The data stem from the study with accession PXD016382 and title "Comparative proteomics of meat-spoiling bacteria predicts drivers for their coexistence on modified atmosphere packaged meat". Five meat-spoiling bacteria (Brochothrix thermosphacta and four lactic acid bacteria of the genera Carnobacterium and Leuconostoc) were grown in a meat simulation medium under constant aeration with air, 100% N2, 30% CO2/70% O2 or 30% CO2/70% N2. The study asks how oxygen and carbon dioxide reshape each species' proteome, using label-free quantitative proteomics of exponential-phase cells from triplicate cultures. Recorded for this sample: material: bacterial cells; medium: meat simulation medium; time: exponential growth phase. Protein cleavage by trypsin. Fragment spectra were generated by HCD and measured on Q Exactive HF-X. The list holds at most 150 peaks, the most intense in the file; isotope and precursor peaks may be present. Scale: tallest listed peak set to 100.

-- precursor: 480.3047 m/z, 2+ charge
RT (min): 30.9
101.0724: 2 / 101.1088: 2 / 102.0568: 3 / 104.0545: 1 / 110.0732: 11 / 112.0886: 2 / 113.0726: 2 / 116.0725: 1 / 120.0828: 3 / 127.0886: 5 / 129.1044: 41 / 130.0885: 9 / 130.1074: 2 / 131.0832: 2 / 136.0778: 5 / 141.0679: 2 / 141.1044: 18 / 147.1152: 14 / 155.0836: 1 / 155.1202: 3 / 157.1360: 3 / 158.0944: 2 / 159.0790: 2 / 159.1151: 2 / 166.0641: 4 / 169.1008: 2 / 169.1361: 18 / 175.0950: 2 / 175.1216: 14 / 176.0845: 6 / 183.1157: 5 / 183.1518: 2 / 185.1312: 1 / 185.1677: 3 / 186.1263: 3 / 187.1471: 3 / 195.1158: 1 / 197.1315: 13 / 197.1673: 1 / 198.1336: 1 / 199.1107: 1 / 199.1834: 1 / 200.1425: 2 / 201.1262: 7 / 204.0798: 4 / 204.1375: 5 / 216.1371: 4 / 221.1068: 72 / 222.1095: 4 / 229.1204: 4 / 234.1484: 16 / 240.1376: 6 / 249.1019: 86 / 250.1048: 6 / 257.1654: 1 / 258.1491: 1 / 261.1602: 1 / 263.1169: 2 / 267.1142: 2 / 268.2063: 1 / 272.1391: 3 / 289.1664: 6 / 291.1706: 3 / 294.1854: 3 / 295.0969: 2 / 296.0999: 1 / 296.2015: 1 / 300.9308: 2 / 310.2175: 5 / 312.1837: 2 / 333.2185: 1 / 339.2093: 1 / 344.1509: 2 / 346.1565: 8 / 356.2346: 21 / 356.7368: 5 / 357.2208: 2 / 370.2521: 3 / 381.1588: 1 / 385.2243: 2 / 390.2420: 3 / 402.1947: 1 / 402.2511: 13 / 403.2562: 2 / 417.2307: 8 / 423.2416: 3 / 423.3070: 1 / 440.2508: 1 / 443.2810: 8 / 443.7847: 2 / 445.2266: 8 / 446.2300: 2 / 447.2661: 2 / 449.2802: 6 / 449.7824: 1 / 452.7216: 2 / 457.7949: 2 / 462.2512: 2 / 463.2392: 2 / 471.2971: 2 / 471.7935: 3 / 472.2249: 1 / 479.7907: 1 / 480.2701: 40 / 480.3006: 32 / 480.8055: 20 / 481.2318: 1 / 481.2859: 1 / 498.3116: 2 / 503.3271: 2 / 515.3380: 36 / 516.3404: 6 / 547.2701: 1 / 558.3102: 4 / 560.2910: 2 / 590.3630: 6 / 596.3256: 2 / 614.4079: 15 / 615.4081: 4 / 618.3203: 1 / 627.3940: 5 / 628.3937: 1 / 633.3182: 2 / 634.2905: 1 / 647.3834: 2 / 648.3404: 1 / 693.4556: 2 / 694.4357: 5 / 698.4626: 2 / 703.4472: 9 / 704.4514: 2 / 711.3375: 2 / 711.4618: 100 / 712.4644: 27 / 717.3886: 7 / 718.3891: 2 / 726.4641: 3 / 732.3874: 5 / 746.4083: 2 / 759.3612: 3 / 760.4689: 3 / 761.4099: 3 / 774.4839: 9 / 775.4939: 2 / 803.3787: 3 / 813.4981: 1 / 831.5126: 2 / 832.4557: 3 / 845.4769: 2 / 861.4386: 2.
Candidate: (+57.02)-KAISLGVSK - 0.40
Neutral mass: 958.595 Da
Peak labels:
* 101.1088 = immonium K
* 129.1044 = y1-H2O
* 130.0885 = y1-NH3
* 130.1074 = y1-H2O isotope
* 147.1152 = y1
* 186.1263 = b1
* 216.1371 = y2-H2O
* 234.1484 = y2
* 240.1376 = b2-NH3
* 257.1654 = b2
* 333.2185 = y3
* 370.2521 = b3
* 390.2420 = y4
* 471.2971 = precursor-H2O++
* 471.7935 = precursor-NH3++
* 503.3271 = y5
* 590.3630 = y6
* 627.3940 = b6
* 628.3937 = b6 isotope
* 703.4472 = y7
* 704.4514 = y7 isotope
* 726.4641 = b7
* 774.4839 = y8
* 775.4939 = y8 isotope
* 813.4981 = b8